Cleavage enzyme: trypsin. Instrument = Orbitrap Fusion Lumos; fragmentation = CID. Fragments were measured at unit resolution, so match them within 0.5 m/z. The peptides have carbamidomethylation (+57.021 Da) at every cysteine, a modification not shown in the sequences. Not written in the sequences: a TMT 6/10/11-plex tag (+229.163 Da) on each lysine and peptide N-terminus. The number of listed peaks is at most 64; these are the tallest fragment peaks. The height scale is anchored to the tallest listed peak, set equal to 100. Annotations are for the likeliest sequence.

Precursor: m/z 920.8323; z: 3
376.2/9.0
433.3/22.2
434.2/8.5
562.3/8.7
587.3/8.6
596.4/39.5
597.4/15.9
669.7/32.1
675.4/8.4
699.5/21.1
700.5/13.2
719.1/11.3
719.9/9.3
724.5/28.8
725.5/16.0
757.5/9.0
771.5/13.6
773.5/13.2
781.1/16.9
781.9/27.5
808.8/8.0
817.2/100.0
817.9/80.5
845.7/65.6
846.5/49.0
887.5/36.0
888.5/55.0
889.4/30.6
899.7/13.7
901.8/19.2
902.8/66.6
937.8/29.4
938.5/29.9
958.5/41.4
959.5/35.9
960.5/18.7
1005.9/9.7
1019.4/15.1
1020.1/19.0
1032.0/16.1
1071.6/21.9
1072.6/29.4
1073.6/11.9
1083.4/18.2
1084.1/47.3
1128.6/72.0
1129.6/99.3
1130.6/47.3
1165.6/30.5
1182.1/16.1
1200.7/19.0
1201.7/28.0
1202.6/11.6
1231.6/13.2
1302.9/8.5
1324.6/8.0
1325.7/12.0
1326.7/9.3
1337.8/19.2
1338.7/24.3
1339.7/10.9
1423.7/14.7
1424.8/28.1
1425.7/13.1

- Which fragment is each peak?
  376.2: y1+, 433.3: y2+, 434.2: y2+ isotope, 596.4: y3+, 597.4: y3+ isotope, 699.5: b5+, 719.1: y10++, 724.5: y4+, 725.5: y4+ isotope, 781.1: b13++, 817.2: y12++, 845.7: b14++, 887.5: y5+, 888.5: a7+, 937.8: b16++, 958.5: y6+, 1071.6: y7+, 1083.4: b18++, 1128.6: b9+, 1200.7: y8+, 1337.8: y9+, 1423.7: b12+

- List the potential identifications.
  1. AVSVLGCPDPVVHEIAYQYGK: very high, 99%

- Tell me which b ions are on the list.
  b5, b9, b12, b13, b14, b16 and b18.

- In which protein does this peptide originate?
  All trans-polyprenyl-diphosphate synthase PDSS1 (PDSS1, Q5T2R2), residues 277 to 297.